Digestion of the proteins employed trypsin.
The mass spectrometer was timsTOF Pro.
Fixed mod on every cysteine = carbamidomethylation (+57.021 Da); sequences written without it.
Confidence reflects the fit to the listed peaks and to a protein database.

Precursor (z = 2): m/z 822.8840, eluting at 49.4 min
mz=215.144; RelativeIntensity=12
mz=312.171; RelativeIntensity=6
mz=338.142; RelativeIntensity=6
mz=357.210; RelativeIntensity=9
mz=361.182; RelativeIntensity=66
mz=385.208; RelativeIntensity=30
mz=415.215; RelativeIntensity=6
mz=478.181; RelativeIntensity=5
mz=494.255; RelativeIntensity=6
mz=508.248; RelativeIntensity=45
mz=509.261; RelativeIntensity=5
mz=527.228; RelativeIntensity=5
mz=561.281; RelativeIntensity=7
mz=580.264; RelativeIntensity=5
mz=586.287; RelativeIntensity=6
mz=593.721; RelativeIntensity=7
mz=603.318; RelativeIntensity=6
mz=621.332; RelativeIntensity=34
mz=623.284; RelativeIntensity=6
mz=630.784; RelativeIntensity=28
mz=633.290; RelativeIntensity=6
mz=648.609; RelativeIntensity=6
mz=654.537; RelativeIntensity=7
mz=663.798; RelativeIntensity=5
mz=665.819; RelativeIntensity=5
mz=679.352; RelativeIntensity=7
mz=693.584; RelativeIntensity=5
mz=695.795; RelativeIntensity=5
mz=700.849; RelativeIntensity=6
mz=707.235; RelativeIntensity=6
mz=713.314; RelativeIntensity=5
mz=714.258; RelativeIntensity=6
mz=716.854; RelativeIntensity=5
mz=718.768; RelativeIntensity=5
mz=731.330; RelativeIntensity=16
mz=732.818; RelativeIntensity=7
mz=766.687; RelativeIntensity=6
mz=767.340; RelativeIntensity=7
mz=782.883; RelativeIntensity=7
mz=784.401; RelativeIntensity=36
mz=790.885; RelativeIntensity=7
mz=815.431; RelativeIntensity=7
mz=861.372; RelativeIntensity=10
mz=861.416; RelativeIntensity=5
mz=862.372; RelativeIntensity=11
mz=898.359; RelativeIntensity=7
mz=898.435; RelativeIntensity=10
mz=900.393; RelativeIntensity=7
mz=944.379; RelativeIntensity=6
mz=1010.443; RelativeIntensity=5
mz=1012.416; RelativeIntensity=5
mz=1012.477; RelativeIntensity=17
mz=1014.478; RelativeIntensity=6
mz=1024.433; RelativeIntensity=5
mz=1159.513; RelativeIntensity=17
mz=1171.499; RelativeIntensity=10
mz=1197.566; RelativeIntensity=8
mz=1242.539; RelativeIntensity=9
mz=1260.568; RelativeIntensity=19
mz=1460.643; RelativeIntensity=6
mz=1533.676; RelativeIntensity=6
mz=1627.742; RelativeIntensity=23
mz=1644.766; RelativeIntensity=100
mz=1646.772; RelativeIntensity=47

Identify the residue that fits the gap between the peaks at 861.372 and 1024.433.
Subtraction gives 163.061, which matches the residue mass of tyrosine (Y) (163.063).

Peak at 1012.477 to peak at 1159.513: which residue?
The separation is 147.036, consistent with methionine (M) with oxidation at residue mass 147.035.

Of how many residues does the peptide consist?
14 residues.

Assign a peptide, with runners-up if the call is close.
IAAETM[Oxidation]NNYLFGER (0.99)

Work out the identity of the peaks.
357.210 → a_4
361.182 → y_3
385.208 → b_4
508.248 → y_4
580.264 → y_9^2
603.318 → y_5-18
621.332 → y_5
630.784 → y_10^2
633.290 → b_6
784.401 → y_6
790.885 → prec-64^2
861.372 → b_8
898.435 → y_7
1012.477 → y_8
1024.433 → b_9
1159.513 → y_9
1242.539 → y_10-18
1260.568 → y_10
1460.643 → y_12
1644.766 → prec

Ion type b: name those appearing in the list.
b4, b6, b8 and b9.

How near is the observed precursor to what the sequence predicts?
Calc. m/z 822.8880, error -4.8 ppm.

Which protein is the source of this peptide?
MKI67 FHA domain-interacting nucleolar phosphoprotein (NIFK, Q3SZM1), residues 101 to 114.